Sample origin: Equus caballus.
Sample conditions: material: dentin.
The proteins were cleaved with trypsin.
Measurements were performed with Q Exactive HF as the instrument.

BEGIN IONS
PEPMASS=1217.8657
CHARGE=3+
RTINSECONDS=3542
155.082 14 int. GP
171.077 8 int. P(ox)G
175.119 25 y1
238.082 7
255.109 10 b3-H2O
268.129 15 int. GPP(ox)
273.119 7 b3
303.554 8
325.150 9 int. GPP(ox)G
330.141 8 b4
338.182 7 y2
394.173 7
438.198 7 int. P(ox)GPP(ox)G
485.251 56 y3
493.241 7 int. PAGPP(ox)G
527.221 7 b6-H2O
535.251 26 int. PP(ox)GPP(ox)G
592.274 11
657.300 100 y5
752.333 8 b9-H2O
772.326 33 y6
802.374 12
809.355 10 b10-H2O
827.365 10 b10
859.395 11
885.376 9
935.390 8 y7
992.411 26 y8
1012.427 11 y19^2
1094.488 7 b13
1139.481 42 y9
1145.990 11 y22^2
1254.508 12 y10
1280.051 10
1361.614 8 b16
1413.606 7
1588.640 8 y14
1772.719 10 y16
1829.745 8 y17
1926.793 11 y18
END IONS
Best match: GSQGSQGPAGPP(ox)GPP(ox)GPP(ox)GPPGPSGGGYDFGYDGDFYR [0.60]
Measured neutral mass: 3650.575 Da